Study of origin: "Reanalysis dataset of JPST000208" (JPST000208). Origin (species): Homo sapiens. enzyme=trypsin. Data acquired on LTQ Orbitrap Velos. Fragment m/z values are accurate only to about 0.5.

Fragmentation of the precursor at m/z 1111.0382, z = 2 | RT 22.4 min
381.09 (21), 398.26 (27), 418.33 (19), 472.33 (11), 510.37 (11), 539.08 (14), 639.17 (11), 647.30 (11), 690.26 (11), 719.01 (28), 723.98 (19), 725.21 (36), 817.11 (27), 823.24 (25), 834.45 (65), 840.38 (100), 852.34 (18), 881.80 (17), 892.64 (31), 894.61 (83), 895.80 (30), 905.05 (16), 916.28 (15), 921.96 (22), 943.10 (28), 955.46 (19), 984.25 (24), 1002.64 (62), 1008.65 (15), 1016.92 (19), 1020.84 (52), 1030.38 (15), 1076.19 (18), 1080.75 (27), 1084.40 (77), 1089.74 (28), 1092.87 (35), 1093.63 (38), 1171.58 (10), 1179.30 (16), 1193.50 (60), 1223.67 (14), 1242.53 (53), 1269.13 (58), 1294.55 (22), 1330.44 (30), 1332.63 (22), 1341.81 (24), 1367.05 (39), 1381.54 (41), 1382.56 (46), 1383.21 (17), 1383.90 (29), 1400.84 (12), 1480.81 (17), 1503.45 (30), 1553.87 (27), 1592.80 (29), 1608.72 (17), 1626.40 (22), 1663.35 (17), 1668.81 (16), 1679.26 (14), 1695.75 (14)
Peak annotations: 892.64 is y8, 1092.87 is y10, 1193.50 is y11, 1294.55 is y12, 1381.54 is y13, 1480.81 is y14, 1608.72 is y15, 1695.75 is y16, 398.26 is b4, 840.38 is b8, 381.09 is b4-NH3, 823.24 is b8-NH3
Candidate: [Gln->pyro-Glu]-QQSAQSQVSTTAENKTTTTAR - 90%
Modified residues: cyclisation to pyroglutamate on the N-terminus
Elemental formula: C88H149N29O38
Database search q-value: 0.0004
Protein match: RNA cytidine acetyltransferase (NAT10, Q9H0A0)
Protein positions: 433-453
Protein's organism: Homo sapiens
Measured neutral mass: 2220.062 Da
Order not fixed by the main ion series: Q1-A4, A12-E13, N14-R21